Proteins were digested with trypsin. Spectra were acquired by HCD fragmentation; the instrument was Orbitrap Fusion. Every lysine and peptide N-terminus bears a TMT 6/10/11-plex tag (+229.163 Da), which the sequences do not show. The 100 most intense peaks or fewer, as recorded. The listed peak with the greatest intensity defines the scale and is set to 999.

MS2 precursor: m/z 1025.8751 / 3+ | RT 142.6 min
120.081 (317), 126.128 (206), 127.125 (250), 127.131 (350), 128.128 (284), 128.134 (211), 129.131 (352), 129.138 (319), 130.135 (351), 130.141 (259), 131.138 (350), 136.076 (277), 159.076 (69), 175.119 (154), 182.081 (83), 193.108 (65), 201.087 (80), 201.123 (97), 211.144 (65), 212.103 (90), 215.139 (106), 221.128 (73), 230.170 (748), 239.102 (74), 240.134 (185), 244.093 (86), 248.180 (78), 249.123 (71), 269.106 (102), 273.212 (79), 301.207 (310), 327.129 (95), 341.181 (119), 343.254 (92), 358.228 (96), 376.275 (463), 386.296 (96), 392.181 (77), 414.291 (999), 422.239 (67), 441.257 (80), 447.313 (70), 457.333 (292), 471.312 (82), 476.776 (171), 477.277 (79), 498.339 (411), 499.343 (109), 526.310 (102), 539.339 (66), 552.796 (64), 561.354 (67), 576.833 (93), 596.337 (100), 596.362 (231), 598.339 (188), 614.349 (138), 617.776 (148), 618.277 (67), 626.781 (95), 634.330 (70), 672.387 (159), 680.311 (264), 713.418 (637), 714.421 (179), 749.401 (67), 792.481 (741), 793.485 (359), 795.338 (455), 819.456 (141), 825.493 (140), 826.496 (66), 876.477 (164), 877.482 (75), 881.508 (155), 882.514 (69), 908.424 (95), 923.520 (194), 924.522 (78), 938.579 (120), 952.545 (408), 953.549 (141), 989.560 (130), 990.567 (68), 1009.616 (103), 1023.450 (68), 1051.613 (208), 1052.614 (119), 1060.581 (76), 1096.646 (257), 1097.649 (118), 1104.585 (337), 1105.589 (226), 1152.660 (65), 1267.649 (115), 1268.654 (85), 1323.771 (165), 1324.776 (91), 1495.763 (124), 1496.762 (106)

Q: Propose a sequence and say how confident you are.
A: QLSNFGLDYIDLYLMHMPVGYK - high

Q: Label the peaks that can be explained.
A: 230.17 cleaved tag, 792.48 y5, 376.28 y1, 793.49 y5 M+1, 129.13 tag reporter, 130.14 tag reporter, 131.14 tag reporter, 127.13 tag reporter, 1104.59 b8, 129.14 tag reporter, 120.08 immonium F, 128.13 tag reporter, 136.08 immonium Y, 130.14 tag reporter, 127.13 tag reporter, 596.36 y3, 1105.59 b8 M+1, 128.13 tag reporter, 126.13 tag reporter, 923.52 y6, 876.48 b6, 672.39 b4, 819.46 b5, 989.56 b7, 1495.76 b11, 1267.65 b9, 1496.76 b11 M+1, 358.23 b1, 1268.65 b9 M+1, 471.31 b2, 924.52 y6 M+1, 392.18 internal-LDY, 1060.58 y7, 877.48 b6 M+1, 990.57 b7 M+1, 539.34 y2